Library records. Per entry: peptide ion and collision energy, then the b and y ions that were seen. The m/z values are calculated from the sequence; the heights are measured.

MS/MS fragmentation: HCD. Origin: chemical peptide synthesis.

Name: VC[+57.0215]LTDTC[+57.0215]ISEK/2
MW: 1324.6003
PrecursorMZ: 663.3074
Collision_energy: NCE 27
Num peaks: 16
147.11 20 y1
260.11 669 b2
276.16 20 y2
363.19 140 y3
373.19 100 b3
474.24 40 b4
476.27 40 y4
589.27 10 b5
613.77 240 y10++
636.30 60 y5
737.35 150 y6
852.38 250 y7
953.42 769 y8
963.43 10 b8
1066.51 999 y9
1226.54 90 y10

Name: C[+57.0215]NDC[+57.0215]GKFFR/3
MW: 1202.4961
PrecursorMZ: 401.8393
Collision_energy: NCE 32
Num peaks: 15
175.12 410 y1
235.13 20 y3++
275.08 40 b2
299.18 90 y4++
322.19 390 y2
327.69 110 y5++
390.11 70 b3
407.71 410 y6++
465.22 220 y7++
469.26 999 y3
522.24 100 y8++
597.35 100 y4
654.37 380 y5
814.40 110 y6
929.43 30 y7

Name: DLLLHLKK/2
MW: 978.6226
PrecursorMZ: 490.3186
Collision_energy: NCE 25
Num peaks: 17
147.11 549 y1
229.12 999 b2
263.18 20 y4++
275.21 200 y2
319.72 30 y5++
342.20 559 b3
376.26 729 y6++
388.29 190 y3
417.27 20 b7++
432.81 729 y7++
455.29 80 b4
525.35 609 y4
592.35 210 b5
638.43 859 y5
705.43 280 b6
751.52 789 y6
833.52 320 b7

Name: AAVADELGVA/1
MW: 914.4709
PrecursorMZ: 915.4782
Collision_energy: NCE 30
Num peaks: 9
143.08 110 b2
189.12 70 y2
242.15 839 b3
313.19 350 b4
428.21 519 b5
557.26 999 b6
670.34 270 b7
727.36 909 b8
826.43 130 b9

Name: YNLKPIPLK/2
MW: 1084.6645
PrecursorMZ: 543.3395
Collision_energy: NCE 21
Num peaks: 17
147.11 529 y1
260.20 100 y2
278.11 879 b2
357.25 679 y3
391.20 400 b3
404.79 110 y7++
413.74 170 b7++
461.81 450 y8++
470.29 70 b8++
519.29 110 b4
567.39 999 y5
616.35 40 b5
695.48 450 y6
729.43 609 b6
808.57 539 y7
922.61 40 y8
939.57 569 b8